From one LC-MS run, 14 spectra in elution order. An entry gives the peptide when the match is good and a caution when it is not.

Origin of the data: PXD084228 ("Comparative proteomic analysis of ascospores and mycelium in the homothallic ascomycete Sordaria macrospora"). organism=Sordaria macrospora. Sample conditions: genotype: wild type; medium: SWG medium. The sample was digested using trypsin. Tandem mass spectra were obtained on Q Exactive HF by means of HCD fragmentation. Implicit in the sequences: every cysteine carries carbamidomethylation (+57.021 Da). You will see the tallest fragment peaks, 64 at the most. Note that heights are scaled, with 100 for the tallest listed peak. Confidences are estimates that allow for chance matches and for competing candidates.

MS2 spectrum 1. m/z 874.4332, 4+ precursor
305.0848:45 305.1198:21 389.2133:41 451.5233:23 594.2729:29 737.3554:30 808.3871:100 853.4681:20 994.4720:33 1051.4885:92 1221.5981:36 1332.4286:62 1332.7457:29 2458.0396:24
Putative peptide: THGAGPTHHVGKEPEAAPIEQQGLGWANSFGQGK isolated at M+1
P(correct): 55%
Peak assignments: y8 at 808.3871; y10 at 1051.4885; y4 at 389.2133; y12 at 1221.5981; y9 at 994.4720; y7 at 737.3554

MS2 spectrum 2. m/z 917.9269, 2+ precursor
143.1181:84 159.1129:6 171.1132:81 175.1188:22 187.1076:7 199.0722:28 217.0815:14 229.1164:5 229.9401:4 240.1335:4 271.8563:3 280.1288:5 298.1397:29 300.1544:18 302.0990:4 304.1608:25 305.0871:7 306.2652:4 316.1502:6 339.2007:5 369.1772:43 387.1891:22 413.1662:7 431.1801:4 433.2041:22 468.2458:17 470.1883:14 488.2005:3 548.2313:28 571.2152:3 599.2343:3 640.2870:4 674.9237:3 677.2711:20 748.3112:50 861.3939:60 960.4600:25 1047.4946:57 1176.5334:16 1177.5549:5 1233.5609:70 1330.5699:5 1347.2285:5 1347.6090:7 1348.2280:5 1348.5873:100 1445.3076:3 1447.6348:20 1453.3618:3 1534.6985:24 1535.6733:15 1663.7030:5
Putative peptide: AVESVDGESVLAEDEER isolated at M+1
P(correct): 99%
Peak assignments: y12 at 1348.5873; a2 at 143.1181; b2 at 171.1132; y11 at 1233.5609; y7 at 861.3939; y9 at 1047.4946; y6 at 748.3112; b4-18 at 369.1772; int. VES-18 at 298.1397; y4 at 548.2313; int. ES-18 at 199.0722; y8 at 960.4600; y2 at 304.1608; y14 at 1534.6985; b4 at 387.1891; y3 at 433.2041; y1 at 175.1188; y13 at 1447.6348; y5 at 677.2711; b3 at 300.1544; b5-18 at 468.2458; y10 at 1176.5334; int. ES at 217.0815; int. SV at 187.1076; int. VES at 316.1502; int. SV-28 at 159.1129; int. VE at 229.1164; y12-18 at 1330.5699; int. DGE at 302.0990; b7-18 at 640.2870; int. ESVD at 431.1801

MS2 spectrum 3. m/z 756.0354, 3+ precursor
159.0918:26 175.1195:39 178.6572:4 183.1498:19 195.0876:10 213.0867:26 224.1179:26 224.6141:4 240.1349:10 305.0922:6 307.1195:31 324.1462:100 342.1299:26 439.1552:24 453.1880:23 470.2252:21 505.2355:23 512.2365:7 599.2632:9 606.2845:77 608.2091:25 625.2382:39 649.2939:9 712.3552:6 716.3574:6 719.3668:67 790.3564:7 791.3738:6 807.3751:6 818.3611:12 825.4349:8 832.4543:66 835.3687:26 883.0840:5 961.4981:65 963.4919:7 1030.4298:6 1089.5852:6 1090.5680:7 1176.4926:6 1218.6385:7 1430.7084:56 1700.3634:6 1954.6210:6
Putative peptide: WHEGDPLPDEKELITSQDR isolated at M+1
P(correct): 99%
Peak assignments: b2 at 324.1462; y5 at 606.2845; y6 at 719.3668; y7 at 832.4543; y8 at 961.4981; y12 at 1430.7084; b5 at 625.2382; y1 at 175.1195; immonium W at 159.0918; b7 at 835.3687; int. DP at 213.0867; int. PDE at 342.1299; int. HEGD at 439.1552; y4 at 505.2355; b3 at 453.1880; int. PDEK at 470.2252; int. PDEKE at 599.2632; y10 at 1218.6385; y9 at 1089.5852; int. PDEKEL at 712.3552; a7 at 807.3751; b10 at 1176.4926

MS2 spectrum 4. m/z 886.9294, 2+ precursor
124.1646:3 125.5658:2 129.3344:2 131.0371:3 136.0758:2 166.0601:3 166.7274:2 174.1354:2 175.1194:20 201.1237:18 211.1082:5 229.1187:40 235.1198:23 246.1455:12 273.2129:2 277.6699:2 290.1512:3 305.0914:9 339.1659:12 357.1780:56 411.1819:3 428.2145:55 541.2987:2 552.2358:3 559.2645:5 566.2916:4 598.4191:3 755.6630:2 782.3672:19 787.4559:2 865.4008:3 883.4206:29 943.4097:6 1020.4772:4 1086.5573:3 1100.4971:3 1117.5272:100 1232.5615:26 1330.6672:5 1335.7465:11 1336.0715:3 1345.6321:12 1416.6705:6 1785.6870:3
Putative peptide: (fo)-SLQAIDPHTSEYIDR
P(correct): 85%
Peak assignments: y9 at 1117.5272; b3 at 357.1780; b4 at 428.2145; b2 at 229.1187; y7 at 883.4206; y10 at 1232.5615; int. PH at 235.1198; y1 at 175.1194; y6 at 782.3672; a2 at 201.1237; b3-18 at 339.1659; y11 at 1345.6321; y12 at 1416.6705; y9(2+) at 559.2645; b2-18 at 211.1082; y8 at 1020.4772; y4 at 566.2916; y2 at 290.1512; b4-17 at 411.1819; y9-17 at 1100.4971; y7-18 at 865.4008; b5 at 541.2987; immonium Y at 136.0758

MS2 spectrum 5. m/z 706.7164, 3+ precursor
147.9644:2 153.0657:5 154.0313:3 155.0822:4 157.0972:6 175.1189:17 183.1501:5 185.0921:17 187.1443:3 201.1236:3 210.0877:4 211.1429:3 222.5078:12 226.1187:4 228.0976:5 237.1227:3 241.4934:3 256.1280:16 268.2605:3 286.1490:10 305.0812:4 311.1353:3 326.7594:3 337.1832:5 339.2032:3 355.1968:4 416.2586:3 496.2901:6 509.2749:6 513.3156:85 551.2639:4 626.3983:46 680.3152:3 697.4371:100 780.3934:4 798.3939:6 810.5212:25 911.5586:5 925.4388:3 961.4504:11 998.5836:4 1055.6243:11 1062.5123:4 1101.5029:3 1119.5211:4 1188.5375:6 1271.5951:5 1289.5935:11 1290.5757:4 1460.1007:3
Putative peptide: SPAPGVTSTYTGSTIALPIQR isolated at M+1
P(correct): 99%
Peak assignments: y6 at 697.4371; y4 at 513.3156; y5 at 626.3983; y7 at 810.5212; y1 at 175.1189; b2 at 185.0921; b3 at 256.1280; b10 at 961.4504; y10 at 1055.6243; b14-18 at 1289.5935; y2-17 at 286.1490; b6 at 509.2749; a2 at 157.0972; b9 at 798.3939; y4-17 at 496.2901; b13-18 at 1188.5375; y8 at 911.5586; int. LP-28 at 183.1501; int. APG at 226.1187; b11 at 1062.5123; y9 at 998.5836; b12 at 1119.5211; int. PGVT at 355.1968; b9-18 at 780.3934; int. PG at 155.0822; b12-18 at 1101.5029; y3 at 416.2586; int. VT at 201.1236; int. PIQ at 339.2032; int. LP at 211.1429

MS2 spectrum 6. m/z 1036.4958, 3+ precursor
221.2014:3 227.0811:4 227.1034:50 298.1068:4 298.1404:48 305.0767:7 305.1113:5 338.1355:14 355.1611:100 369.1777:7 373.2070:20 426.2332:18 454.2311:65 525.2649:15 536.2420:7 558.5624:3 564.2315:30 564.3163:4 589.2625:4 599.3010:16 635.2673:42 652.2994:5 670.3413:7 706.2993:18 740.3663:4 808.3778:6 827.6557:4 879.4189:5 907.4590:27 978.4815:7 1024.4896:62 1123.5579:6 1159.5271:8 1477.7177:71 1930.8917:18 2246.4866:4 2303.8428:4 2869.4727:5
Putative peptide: QPEPEAAPEQ(deam)VPEQVPEQVPEQAPEPEK
P(correct): 35%
Not ruled out: QPEPEAAPEQVPEQVPEQVPEQAPEPEK isolated at M+1 (prob. 20%); Q(deam)PEPEAAPEQVPEQVPEQVPEQAPEPEK (prob. 20%); QPEPEAAPEQVPEQ(deam)VPEQVPEQAPEPEK (prob. 15%)
Peak assignments (first sequence): b3 at 355.1611; y13 at 1477.7177; int. VPEQ at 454.2311; y9 at 1024.4896; int. PE at 227.1034; int. PEA at 298.1404; b6-17 at 635.2673; b5-17 at 564.2315; y3 at 373.2070; b7-17 at 706.2993; y5 at 599.3010; b3-17 at 338.1355; b11-18 at 1159.5271; y6 at 670.3413; int. PEAA at 369.1777; y10 at 1123.5579; b6 at 652.2994

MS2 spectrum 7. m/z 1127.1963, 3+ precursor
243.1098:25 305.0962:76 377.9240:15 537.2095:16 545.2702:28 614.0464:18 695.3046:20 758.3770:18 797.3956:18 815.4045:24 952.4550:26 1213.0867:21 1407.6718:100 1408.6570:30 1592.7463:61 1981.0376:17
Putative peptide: GGQQNNIENLLDIDFDGGAPASAEHGGGVGTPDR isolated at M+1
P(correct): 50%
Peak assignments: y15 at 1407.6718; y18 at 1592.7463; b29-18(2+) at 1408.6570; y5 at 545.2702; y10 at 952.4550; b3 at 243.1098; y9 at 815.4045; y8 at 758.3770; y9-18 at 797.3956

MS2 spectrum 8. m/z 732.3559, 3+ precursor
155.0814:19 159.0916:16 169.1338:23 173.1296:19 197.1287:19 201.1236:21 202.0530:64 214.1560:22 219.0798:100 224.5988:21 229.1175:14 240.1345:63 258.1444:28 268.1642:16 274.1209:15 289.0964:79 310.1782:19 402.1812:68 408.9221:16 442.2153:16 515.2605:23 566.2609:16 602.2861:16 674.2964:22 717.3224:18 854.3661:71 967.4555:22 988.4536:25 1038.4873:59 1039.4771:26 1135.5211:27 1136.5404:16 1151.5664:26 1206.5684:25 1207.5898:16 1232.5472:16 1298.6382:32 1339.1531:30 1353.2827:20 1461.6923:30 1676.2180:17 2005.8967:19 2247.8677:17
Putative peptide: AM(ox)LCQIYFLALHDEYYK isolated at M+1
P(correct): 98%
Peak assignments: b2 at 219.0798; y6 at 854.3661; int. LCQ at 402.1812; y8 at 1038.4873; y10 at 1298.6382; y11 at 1461.6923; y9 at 1151.5664; int. LCQI at 515.2605; y7 at 967.4555; b2-64 at 155.0814; y2 at 310.1782; y5 at 717.3224; y4 at 602.2861; b3-64 at 268.1642

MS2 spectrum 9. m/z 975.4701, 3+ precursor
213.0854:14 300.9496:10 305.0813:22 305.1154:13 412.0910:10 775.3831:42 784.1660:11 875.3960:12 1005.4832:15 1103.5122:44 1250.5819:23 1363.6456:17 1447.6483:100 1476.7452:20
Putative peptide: ADYLFHQVEFIIPDTETEGASQAWR isolated at M+1
P(correct): 90%
Peak assignments: y13 at 1447.6483; b9 at 1103.5122; y7 at 775.3831; b10 at 1250.5819; b12 at 1476.7452; b11 at 1363.6456; y9 at 1005.4832; int. PD at 213.0854; b7 at 875.3960

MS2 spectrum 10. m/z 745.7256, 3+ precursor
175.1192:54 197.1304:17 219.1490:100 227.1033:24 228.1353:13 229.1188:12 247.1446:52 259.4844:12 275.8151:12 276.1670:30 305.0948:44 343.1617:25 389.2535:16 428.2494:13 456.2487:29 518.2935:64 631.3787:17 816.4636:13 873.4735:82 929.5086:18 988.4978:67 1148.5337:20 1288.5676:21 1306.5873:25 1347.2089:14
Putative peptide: FVLN(deam)GGLIIGTCDGANIEITR isolated at M+1
P(correct): 80%
Not ruled out: FVLNGGLIIGTCDGANIEITR isolated at M+2 (prob. 10%)
Peak assignments (first sequence): a2 at 219.1490; y8 at 873.4735; y9 at 988.4978; y4 at 518.2935; y1 at 175.1192; b2 at 247.1446; y2 at 276.1670; int. LN(deam)GG at 343.1617; y12 at 1306.5873; y10 at 1148.5337; y5 at 631.3787; y3 at 389.2535; y7 at 816.4636; int. NI at 228.1353; int. LN(deam) at 229.1188

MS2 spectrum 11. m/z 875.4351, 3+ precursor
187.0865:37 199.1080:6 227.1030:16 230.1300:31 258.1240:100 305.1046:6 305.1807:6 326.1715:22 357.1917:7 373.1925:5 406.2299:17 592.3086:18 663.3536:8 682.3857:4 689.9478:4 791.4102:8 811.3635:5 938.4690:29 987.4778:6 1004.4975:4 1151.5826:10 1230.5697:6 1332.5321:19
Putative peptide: AWVPEVASFENLENVFQAWTASK isolated at M+1
P(correct): 95%
Peak assignments: b2 at 258.1240; a2 at 230.1300; y8 at 938.4690; int. VPE at 326.1715; y5 at 592.3086; y4 at 406.2299; int. PE at 227.1030; y10 at 1151.5826; y6 at 663.3536; y7 at 791.4102; b3 at 357.1917; y3 at 305.1807; b11 at 1230.5697; b9 at 987.4778; int. PE-28 at 199.1080

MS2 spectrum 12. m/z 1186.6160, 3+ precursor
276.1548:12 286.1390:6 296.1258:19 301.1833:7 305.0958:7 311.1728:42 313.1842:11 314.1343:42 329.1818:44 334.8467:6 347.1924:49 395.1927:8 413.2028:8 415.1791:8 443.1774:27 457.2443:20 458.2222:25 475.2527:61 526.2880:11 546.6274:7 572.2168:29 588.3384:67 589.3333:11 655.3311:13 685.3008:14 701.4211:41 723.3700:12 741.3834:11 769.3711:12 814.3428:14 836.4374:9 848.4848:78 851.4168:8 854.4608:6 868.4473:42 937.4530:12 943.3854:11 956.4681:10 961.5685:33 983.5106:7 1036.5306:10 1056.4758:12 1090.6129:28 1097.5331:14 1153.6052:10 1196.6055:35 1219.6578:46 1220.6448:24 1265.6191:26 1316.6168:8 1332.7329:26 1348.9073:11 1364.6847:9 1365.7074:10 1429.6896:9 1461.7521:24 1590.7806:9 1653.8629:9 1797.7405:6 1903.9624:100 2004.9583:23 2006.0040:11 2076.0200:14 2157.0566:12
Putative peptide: NTLPDTVLENVSVVATPSEEELEELFIIQAEK isolated at M+1
P(correct): 99%
Peak assignments: y16 at 1903.9624; y7 at 848.4848; y5 at 588.3384; y4 at 475.2527; y3 at 347.1924; y10 at 1219.6578; b3 at 329.1818; int. PDT at 314.1343; b3-18 at 311.1728; y6 at 701.4211; b11 at 1196.6055; y8 at 961.5685; int. PSEEE at 572.2168; y9 at 1090.6129; int. PSEE at 443.1774; b12-18 at 1265.6191; y11 at 1332.7329; y4-17 at 458.2222; y4-18 at 457.2443; int. PDT-18 at 296.1258; b10 at 1097.5331; int. PSEEEL at 685.3008; y18 at 2076.0200; int. PDTVLE at 655.3311; b7-18 at 723.3700; y2 at 276.1548; y19-18 at 2157.0566; b7 at 741.3834; int. PDTVL at 526.2880; int. IQA at 313.1842; b13-17 at 1365.7074; b13-18 at 1364.6847; b8-18 at 836.4374; b16 at 1653.8629; int. PDTV at 413.2028; int. TPSE at 415.1791; y14-18(2+) at 851.4168; a3 at 301.1833; b9 at 983.5106; b8 at 854.4608; int. TPS at 286.1390

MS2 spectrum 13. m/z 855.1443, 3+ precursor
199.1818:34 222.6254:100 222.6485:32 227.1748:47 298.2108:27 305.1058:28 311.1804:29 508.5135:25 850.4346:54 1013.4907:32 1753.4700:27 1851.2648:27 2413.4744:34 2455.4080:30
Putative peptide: IIAAPAIVESTSLVLAYGIDVFGSR isolated at M+1
P(correct): 60%
Peak assignments: y8 at 850.4346; b2 at 227.1748; a2 at 199.1818; y9 at 1013.4907; b3 at 298.2108

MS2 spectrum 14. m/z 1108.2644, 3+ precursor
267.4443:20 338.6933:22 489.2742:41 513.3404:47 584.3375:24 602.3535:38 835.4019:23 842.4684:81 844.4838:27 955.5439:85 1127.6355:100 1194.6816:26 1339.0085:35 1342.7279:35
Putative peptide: LIFDLLEASASTVIYEAASSLTALTNNPVAVK isolated at M+1
P(correct): 60%
Peak assignments: y11 at 1127.6355; y9 at 955.5439; y8 at 842.4684; y5 at 513.3404; b4 at 489.2742; b5 at 602.3535; b13-18 at 1342.7279; b7 at 844.4838; b5-18 at 584.3375